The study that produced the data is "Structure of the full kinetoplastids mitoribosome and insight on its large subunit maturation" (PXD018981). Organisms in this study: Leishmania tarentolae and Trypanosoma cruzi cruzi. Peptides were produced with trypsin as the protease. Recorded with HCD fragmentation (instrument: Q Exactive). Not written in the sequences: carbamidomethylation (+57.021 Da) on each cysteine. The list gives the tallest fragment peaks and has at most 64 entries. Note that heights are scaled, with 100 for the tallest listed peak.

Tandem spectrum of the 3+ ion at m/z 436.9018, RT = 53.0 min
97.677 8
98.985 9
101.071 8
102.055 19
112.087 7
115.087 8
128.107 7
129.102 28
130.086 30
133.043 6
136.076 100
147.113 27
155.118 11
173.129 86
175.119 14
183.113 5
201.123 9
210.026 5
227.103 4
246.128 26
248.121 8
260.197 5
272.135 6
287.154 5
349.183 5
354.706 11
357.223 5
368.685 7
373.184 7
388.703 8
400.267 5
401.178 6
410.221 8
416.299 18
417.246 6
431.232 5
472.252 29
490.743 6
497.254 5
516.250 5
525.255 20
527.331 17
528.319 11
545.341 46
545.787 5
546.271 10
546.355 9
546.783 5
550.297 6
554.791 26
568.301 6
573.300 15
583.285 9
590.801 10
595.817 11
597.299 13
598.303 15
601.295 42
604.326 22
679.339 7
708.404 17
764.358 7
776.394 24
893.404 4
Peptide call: TVRDEYERLK
Estimated probability: 0.50
Alternatives: TVRDEYERIK, probability 0.50
The I/L forms fit the peaks equally well.
Observed mass: 1307.684 Da
Matched peaks for the leading candidate: 102.055 = imm(E) | 112.087 = imm(R-NH3) | 129.102 = y1-H2O | 130.086 = y1-NH3 | 136.076 = imm(Y) | 147.113 = y1 | 173.129 = a2 | 183.113 = b2-H2O | 201.123 = b2 | 260.197 = y2 | 272.135 = RD internal | 354.706 = y5 2+ | 357.223 = b3 | 401.178 = RDE internal | 410.221 = y6-H2O 2+ | 416.299 = y3 | 472.252 = b4 | 516.250 = b8-H2O 2+ | 525.255 = b8 2+ | 527.331 = y4-H2O | 528.319 = y4-NH3 | 545.341 = y4 | 545.787 = y8-H2O 2+ | 554.791 = y8 2+ | 573.300 = a5 | 583.285 = b5-H2O | 595.817 = y9-NH3 2+ | 601.295 = b5 | 604.326 = y9 2+ | 708.404 = y5 | 764.358 = b6 | 893.404 = b7